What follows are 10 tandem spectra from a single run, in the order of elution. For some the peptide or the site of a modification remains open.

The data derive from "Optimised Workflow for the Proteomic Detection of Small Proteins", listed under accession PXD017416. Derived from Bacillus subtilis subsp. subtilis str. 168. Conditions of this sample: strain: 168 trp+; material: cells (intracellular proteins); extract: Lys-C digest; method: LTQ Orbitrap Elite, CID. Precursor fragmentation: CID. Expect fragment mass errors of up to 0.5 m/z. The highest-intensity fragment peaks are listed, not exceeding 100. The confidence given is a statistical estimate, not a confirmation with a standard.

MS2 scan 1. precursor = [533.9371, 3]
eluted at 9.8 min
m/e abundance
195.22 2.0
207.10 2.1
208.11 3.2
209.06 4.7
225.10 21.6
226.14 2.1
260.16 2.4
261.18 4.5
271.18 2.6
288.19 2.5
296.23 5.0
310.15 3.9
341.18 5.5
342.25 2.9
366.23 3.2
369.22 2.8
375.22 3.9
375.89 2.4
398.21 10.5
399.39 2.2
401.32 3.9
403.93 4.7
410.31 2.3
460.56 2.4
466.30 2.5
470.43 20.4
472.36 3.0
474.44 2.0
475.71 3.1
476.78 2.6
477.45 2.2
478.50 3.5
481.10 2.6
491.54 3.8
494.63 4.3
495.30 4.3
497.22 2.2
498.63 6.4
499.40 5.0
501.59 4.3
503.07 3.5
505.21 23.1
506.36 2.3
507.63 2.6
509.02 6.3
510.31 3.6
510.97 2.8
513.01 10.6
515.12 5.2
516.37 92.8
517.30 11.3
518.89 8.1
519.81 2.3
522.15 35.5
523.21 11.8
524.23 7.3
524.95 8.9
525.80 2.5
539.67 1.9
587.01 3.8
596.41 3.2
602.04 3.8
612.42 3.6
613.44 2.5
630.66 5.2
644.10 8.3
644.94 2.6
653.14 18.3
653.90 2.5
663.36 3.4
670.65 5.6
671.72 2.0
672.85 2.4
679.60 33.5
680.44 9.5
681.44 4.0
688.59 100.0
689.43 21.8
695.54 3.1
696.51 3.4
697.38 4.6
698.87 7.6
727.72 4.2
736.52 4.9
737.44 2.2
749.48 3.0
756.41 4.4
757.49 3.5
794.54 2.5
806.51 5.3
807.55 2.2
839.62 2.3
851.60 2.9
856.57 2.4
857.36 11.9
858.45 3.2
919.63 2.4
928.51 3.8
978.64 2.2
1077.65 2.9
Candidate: SHANIGTIGHVDH(cam)GK
Estimated probability: 40%
Runners-up: SHANIGTIGHVD(cam)HGK - 20%; SHANIGTIGHVDHGK(cam) - 10%
The fragments leave the site open.
Peak assignments for the first candidate: 207.10 (b2-H2O), 225.10 (b2), 398.21 (y3), 399.39 (y3 isotope), 505.21 (b5-H2O or y14+++), 644.10 (y12-H2O++), 653.14 (y12++), 679.60 (y13-H2O++), 688.59 (y13++)

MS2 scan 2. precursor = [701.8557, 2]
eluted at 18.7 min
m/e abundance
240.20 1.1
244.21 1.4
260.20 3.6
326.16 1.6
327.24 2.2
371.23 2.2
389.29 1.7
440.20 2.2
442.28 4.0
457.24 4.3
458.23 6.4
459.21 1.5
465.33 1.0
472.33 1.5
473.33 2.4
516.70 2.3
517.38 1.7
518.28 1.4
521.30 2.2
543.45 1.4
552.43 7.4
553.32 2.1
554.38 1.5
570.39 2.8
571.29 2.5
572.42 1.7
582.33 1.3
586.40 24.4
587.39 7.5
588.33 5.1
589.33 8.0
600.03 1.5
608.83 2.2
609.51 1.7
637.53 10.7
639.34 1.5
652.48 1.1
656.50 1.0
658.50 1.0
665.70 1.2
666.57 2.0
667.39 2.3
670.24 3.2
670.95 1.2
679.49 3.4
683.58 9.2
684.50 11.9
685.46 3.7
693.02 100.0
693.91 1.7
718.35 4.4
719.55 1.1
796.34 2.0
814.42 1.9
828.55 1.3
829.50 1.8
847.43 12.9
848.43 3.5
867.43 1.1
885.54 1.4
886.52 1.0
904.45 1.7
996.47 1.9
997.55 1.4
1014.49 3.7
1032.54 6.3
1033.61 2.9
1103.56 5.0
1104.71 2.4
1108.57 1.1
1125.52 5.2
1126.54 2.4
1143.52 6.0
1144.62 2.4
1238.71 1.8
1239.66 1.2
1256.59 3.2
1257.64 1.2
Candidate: EGIAK(cam)EEAEELK
Estimated probability: 40%
Runners-up: EGIAKE(cam)EAEELK - 30%
The fragments leave the site open.
Peak assignments for the first candidate: 260.20 (y2), 516.70 (y8++), 552.43 (y9++), 589.33 (y5), 608.83 (y10++), 637.53 (y11++), 667.39 (b6-H2O), 693.02 (precursor-H2O++), 718.35 (y6), 847.43 (y7), 848.43 (y7 isotope), 1032.54 (y8), 1033.61 (y8 isotope), 1103.56 (y9), 1104.71 (y9 isotope), 1125.52 (b10-H2O), 1143.52 (b10), 1144.62 (b10 isotope), 1256.59 (b11), 1257.64 (b11 isotope)

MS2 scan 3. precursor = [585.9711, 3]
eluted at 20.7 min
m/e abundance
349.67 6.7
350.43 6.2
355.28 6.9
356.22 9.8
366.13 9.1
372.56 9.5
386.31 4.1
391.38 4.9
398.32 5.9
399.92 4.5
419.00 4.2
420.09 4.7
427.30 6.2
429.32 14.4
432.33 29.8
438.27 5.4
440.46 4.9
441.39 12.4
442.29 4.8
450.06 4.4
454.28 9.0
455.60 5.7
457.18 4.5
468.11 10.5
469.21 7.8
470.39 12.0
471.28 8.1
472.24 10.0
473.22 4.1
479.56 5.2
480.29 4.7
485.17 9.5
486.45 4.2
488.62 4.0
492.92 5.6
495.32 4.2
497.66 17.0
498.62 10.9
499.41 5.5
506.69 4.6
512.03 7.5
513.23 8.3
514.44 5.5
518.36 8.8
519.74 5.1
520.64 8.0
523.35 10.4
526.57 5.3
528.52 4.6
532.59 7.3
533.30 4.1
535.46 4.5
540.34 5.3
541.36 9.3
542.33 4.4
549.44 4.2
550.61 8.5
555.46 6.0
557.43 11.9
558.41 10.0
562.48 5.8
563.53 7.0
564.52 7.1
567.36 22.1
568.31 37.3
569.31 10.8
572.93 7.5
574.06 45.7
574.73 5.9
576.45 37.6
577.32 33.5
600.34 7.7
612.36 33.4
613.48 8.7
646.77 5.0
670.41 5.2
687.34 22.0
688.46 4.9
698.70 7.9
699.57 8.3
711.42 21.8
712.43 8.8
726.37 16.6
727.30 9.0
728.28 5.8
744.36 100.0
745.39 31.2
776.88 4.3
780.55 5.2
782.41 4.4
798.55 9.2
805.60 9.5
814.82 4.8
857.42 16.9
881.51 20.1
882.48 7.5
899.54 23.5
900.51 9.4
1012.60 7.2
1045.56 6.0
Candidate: RVGEGIVSTIGSSDNHK
Estimated probability: 99%
Mods: none
Intensity explained: 38%
Protein's organism: Bacillus subtilis
Cleavage: one end was not made by the enzyme
Peak assignments: 356.22 (b7++), 398.32 (y3), 429.32 (y8++), 441.39 (b9-H2O++), 513.23 (y4), 523.35 (y10++), 600.34 (y5), 612.36 (b6), 613.48 (b6 isotope), 687.34 (y6), 688.46 (y6 isotope), 711.42 (b7), 712.43 (b7 isotope), 726.37 (y7-H2O), 744.36 (y7), 745.39 (y7 isotope), 798.55 (b8), 805.60 (b16++), 857.42 (y8), 881.51 (b9-H2O), 899.54 (b9), 900.51 (b9 isotope), 1012.60 (b10), 1045.56 (y10)

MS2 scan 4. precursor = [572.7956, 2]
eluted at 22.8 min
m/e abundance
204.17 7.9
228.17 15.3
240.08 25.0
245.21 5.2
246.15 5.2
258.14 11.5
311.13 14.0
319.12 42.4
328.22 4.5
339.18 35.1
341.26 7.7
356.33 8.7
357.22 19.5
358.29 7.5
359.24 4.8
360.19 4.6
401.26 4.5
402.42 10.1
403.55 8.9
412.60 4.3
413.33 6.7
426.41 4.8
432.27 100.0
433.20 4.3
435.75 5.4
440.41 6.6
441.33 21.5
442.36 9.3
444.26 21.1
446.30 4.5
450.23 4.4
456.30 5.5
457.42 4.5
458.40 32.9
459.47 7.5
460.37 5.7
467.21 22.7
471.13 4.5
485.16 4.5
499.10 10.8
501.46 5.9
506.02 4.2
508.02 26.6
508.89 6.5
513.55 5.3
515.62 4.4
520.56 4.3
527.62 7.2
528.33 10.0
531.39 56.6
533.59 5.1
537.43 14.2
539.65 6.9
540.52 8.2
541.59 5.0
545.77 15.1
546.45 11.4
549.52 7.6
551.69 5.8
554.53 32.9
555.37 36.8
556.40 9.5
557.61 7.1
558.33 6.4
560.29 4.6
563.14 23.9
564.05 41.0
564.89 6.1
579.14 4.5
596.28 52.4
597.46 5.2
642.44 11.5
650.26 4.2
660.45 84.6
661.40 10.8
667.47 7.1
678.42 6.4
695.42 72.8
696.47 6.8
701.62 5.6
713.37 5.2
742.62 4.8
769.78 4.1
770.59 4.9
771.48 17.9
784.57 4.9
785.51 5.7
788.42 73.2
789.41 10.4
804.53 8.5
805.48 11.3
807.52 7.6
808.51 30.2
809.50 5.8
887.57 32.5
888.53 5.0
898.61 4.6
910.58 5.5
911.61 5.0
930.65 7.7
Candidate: EQVQEVLD(cam)K
Estimated probability: 60%
Runners-up: EQVQEVLDK(cam) - 15%
The fragments leave the site open.
Peak assignments for the first candidate: 240.08 (b2-H2O), 258.14 (b2), 319.12 (y2), 339.18 (b3-H2O), 357.22 (b3), 432.27 (y3), 433.20 (y3 isotope), 444.26 (y7++), 467.21 (b4-H2O), 531.39 (y4), 564.05 (precursor-H2O++), 596.28 (b5-H2O), 597.46 (b5-H2O isotope), 660.45 (y5), 661.40 (y5 isotope), 695.42 (b6-H2O), 696.47 (b6-H2O isotope), 713.37 (b6), 771.48 (y6-NH3), 788.42 (y6), 789.41 (y6 isotope), 808.51 (b7-H2O), 887.57 (y7), 888.53 (y7 isotope)

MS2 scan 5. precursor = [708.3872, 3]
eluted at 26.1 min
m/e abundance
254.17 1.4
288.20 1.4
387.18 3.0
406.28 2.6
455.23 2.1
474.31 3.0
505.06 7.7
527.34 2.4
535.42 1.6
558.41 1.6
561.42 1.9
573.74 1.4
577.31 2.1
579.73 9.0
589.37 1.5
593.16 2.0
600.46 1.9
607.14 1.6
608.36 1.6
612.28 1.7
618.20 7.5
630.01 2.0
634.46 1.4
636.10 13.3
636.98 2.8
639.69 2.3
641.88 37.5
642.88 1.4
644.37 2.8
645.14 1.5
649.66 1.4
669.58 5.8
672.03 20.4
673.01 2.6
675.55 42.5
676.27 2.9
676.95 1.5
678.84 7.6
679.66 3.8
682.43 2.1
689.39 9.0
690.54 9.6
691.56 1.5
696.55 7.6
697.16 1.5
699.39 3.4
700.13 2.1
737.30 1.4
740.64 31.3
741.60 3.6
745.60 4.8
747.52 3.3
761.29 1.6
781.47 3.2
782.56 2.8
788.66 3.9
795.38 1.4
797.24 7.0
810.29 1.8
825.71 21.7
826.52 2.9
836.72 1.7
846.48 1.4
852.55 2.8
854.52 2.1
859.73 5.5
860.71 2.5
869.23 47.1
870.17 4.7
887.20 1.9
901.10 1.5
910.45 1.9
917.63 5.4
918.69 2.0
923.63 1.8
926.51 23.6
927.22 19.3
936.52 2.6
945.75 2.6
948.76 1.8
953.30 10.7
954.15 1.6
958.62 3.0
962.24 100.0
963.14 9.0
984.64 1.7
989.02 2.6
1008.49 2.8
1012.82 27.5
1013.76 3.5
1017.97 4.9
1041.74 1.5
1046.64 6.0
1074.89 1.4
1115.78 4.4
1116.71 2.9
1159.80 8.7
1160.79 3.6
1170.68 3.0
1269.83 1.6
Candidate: VTADSGIHARPATVLVQ(deam)TASK
Estimated probability: 95%
Mods: deamidation on Q17
Intensity explained: 62%
Protein's organism: Bacillus subtilis
Peak assignments: 387.18 (b4), 406.28 (y4), 579.73 (y17+++ or b12-H2O++), 641.88 (y19+++), 644.37 (b7), 672.03 (y13++), 675.55 (y20+++), 740.64 (y14++), 745.60 (b15++), 747.52 (y7), 781.47 (b8), 797.24 (y15++), 825.71 (y16++), 852.55 (b9), 869.23 (y17++), 926.51 (y18++), 945.75 (b19++), 953.30 (y19-H2O++), 962.24 (y19++), 989.02 (b20++), 1008.49 (b10), 1012.82 (y20++), 1115.78 (y11), 1116.71 (y11 isotope)

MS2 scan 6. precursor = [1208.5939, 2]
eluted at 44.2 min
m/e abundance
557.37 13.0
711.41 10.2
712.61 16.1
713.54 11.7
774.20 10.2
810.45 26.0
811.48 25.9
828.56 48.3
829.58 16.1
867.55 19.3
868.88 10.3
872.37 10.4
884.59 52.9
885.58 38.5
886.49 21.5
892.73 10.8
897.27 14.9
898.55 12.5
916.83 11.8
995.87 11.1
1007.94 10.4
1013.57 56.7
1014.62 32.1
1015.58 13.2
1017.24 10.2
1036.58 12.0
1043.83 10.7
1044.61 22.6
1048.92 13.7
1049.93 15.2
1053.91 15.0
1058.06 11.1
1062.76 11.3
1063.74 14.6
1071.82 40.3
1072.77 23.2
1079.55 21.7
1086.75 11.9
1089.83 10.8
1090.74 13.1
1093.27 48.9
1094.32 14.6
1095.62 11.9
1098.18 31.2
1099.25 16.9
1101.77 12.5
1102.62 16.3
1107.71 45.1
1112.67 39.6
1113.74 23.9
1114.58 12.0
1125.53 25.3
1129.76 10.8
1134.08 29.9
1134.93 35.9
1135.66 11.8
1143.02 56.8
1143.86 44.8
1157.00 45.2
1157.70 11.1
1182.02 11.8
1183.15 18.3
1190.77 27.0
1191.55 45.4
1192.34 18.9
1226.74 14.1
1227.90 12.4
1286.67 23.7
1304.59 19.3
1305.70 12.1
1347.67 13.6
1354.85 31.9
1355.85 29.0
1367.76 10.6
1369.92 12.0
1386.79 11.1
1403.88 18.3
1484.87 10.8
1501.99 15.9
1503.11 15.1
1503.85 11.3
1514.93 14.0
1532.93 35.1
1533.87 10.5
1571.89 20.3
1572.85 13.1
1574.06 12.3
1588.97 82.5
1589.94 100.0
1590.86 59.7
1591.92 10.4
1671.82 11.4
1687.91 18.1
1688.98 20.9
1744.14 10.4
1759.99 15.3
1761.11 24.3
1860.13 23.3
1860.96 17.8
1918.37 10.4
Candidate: TLEEGQAVSFEIVEGNRGPQAAN
Estimated probability: 99%
Mods: none
Intensity explained: 49%
Protein's organism: Bacillus subtilis
Cleavage: one end was not made by the enzyme
Peak assignments: 557.37 (y6), 711.41 (b7-H2O), 713.54 (y7), 810.45 (b8-H2O or y8-NH3), 828.56 (b8), 829.58 (b8 isotope), 867.55 (y9-NH3), 884.59 (y9), 885.58 (y9 isotope), 898.55 (b9-NH3), 1013.57 (y10), 1014.62 (y10 isotope), 1044.61 (b10-H2O), 1071.82 (b20++), 1095.62 (y11-NH3), 1101.77 (y21++), 1112.67 (y11), 1113.74 (y11 isotope), 1191.55 (b11), 1354.85 (y13), 1355.85 (y13 isotope), 1386.79 (b13-NH3), 1403.88 (b13), 1484.87 (y14-NH3), 1501.99 (y14), 1503.11 (y14 isotope), 1514.93 (b14-H2O), 1532.93 (b14), 1533.87 (b14 isotope), 1571.89 (b15-H2O or y15-NH3), 1588.97 (y15), 1589.94 (b15), 1590.86 (b15 isotope), 1687.91 (y16), 1688.98 (y16 isotope), 1860.13 (b17), 1860.96 (b17 isotope)

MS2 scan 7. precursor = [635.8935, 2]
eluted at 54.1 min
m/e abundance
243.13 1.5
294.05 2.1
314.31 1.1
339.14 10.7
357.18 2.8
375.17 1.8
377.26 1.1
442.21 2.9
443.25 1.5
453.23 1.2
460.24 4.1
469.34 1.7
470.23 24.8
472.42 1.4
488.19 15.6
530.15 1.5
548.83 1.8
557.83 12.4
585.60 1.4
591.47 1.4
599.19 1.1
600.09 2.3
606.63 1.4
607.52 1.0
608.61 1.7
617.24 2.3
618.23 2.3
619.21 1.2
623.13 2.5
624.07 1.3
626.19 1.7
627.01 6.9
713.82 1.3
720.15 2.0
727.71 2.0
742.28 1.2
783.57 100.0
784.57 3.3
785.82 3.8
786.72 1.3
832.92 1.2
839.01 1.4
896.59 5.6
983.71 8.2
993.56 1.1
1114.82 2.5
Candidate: GVMSIPTLLVLK
Estimated probability: 99%
Mods: none
Intensity explained: 73%
Protein's organism: Bacillus subtilis
Cleavage: one end was not made by the enzyme
Peak assignments: 357.18 (b4-H2O), 460.24 (a5), 470.23 (b5-H2O), 488.19 (b5), 557.83 (y10++), 627.01 (precursor-H2O++), 783.57 (y7), 784.57 (y7 isotope), 896.59 (y8), 983.71 (y9), 1114.82 (y10)

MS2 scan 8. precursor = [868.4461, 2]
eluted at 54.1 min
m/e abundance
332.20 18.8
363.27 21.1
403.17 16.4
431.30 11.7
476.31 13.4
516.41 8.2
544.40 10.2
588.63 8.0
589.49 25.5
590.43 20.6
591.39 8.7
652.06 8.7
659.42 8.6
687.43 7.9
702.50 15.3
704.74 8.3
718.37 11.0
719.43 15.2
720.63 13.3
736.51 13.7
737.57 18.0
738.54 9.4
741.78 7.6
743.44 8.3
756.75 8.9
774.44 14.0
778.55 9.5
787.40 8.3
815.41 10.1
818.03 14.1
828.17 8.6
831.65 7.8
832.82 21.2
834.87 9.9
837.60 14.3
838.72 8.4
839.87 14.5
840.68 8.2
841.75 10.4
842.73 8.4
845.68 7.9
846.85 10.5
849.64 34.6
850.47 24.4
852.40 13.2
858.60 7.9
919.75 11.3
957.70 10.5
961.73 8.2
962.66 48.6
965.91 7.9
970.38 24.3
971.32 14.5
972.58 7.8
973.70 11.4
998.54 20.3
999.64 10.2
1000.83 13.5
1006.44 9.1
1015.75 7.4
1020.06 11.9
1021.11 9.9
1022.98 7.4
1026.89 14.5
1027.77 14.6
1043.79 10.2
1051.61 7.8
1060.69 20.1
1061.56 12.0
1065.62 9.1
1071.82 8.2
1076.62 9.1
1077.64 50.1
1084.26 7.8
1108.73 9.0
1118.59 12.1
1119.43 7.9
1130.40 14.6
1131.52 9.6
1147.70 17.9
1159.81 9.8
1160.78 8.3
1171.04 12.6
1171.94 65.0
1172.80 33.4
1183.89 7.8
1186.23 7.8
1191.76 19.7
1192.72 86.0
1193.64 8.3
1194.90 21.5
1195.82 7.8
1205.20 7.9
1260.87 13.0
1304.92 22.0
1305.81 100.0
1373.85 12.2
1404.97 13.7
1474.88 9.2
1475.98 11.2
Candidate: MEAVLDN(deam)PYILITDK
Estimated probability: 99%
Mods: deamidation on N7
Intensity explained: 35%
Peak assignments: 332.20 (b3), 363.27 (y3), 431.30 (b4), 476.31 (y4), 516.41 (a5), 544.40 (b5), 589.49 (y5), 659.42 (b6), 702.50 (y6), 774.44 (b7), 962.66 (y8), 1060.69 (y9-NH3), 1061.56 (y9-NH3 isotope), 1077.64 (y9), 1147.70 (b10), 1192.72 (y10), 1193.64 (y10 isotope), 1305.81 (y11), 1373.85 (b12), 1404.97 (y12), 1474.88 (b13), 1475.98 (y13)

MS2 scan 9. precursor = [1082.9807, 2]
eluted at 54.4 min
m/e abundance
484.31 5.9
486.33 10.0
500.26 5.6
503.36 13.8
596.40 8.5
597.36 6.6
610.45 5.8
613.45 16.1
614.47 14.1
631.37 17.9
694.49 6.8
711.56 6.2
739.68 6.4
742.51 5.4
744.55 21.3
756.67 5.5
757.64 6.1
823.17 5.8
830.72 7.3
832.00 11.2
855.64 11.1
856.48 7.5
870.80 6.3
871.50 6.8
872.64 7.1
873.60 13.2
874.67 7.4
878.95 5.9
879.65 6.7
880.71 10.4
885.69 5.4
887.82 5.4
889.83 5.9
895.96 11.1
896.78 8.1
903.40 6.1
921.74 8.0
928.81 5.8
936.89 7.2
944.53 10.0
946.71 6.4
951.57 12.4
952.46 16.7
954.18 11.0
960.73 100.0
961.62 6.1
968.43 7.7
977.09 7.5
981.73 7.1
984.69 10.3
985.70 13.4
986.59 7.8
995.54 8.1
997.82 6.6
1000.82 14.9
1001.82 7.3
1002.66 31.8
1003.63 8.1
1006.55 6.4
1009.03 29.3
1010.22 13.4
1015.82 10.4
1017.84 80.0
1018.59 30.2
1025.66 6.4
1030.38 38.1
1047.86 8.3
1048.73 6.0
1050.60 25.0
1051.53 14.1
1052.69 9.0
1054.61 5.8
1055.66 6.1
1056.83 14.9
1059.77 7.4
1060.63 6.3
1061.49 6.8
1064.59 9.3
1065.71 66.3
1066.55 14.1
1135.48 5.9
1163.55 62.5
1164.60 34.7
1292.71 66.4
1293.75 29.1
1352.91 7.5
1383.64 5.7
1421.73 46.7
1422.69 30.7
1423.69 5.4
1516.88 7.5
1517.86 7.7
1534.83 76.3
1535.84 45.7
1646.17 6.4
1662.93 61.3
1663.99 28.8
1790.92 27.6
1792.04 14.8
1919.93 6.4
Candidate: DYETFHQEIEELQQENL
Estimated probability: 90%
Mods: none
Intensity explained: 59%
Protein's organism: Bacillus subtilis
Cleavage: one end was not made by the enzyme
Peak assignments: 486.33 (y4-NH3), 503.36 (y4), 613.45 (y5-H2O), 631.37 (y5), 744.55 (y6), 832.00 (b13++), 855.64 (y7-H2O), 873.60 (y7), 874.67 (y7 isotope), 879.65 (y14++), 960.73 (b15++), 984.69 (y8-H2O), 1002.66 (y8), 1003.63 (y8 isotope), 1017.84 (b16++), 1025.66 (y16++), 1050.60 (b8), 1051.53 (b8 isotope), 1163.55 (b9), 1164.60 (b9 isotope), 1292.71 (b10), 1293.75 (b10 isotope), 1421.73 (b11), 1422.69 (b11 isotope), 1516.88 (b12-H2O), 1517.86 (b12-NH3), 1534.83 (b12), 1535.84 (b12 isotope), 1662.93 (b13), 1663.99 (b13 isotope), 1790.92 (b14), 1792.04 (b14 isotope), 1919.93 (b15)

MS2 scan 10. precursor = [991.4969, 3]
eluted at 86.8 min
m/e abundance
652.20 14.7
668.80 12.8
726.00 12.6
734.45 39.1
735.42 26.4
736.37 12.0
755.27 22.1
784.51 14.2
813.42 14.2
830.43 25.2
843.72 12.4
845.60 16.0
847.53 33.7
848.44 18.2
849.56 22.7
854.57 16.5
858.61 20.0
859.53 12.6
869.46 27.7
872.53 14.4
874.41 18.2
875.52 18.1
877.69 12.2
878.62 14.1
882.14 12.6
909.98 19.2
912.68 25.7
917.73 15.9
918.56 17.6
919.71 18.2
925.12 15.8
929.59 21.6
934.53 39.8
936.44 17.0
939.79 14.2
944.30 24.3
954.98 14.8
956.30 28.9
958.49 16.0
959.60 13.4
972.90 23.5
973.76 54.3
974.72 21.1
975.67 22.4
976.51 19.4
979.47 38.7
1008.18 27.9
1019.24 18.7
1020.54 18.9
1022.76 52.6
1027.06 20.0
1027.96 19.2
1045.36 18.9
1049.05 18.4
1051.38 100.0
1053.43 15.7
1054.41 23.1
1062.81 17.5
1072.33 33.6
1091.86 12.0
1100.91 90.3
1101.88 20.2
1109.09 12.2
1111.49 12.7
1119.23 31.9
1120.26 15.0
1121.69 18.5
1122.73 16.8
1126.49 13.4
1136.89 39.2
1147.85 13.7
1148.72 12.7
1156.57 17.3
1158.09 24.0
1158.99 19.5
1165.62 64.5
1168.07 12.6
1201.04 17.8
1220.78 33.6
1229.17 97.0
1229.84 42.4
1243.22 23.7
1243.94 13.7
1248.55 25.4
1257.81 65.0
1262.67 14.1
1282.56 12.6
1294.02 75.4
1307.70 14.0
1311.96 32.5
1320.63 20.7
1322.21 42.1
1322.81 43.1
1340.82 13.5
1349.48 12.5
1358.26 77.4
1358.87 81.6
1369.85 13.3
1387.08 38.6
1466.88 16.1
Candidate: none found